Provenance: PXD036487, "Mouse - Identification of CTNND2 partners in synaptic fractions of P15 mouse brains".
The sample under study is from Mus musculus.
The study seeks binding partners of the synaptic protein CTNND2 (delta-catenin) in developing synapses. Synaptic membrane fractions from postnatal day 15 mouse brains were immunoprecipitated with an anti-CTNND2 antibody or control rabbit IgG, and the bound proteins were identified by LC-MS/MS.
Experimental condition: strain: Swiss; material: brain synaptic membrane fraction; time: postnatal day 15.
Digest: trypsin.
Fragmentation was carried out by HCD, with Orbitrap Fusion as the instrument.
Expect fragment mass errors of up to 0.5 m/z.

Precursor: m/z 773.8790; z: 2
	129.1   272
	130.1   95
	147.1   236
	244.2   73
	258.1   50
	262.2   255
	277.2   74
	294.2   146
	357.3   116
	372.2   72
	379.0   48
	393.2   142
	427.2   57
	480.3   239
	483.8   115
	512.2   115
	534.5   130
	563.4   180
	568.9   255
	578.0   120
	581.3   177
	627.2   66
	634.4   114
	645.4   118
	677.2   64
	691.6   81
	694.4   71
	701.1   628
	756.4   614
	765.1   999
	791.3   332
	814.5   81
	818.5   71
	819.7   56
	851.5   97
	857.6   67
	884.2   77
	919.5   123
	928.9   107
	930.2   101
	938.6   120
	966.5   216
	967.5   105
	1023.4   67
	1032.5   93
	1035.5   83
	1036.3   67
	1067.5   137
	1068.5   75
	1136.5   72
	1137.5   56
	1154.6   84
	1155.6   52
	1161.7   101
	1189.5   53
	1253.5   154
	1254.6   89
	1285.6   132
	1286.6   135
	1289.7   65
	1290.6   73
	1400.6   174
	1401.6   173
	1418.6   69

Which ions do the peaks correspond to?
129.1 = y(1)-H2O | 147.1 = y(1) | 244.2 = y(2)-H2O | 262.2 = y(2) | 277.2 = b(2)-NH3 | 294.2 = b(2) | 393.2 = y(3) | 427.2 = b(7)++ | 480.3 = y(4) | 483.8 = b(8)++ | 512.2 = b(4) | 534.5 = b(9)++ | 578.0 = b(10)++ | 581.3 = y(5) | 627.2 = y(11)++ | 677.2 = y(6)-NH3 | 694.4 = y(6) | 701.1 = b(12)++ | 756.4 = b(6) | 765.1 = precursor-H2O++ | 791.3 = y(7) | 938.6 = y(8) | 966.5 = b(8) | 967.5 = b(8) iso1 | 1035.5 = y(9) | 1036.3 = y(9) iso1 | 1067.5 = b(9) | 1068.5 = b(9) iso1 | 1136.5 = b(10)-H2O | 1154.6 = b(10) | 1155.6 = b(10) iso1 | 1253.5 = y(11) | 1254.6 = y(11) iso1 | 1285.6 = b(11) | 1286.6 = b(11) iso1 | 1400.6 = b(12) | 1401.6 = b(12) iso1

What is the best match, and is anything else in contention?
HRMSPFPLTSMDK, near certain, 99%

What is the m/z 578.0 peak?
At m/z 578.0 the ion is b(10)++, which denotes the first 10 residues (HRMSPFPLTS), charge 2+.

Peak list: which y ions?
y1, y2, y3, y4, y5, y6, y7, y8, y9 and y11.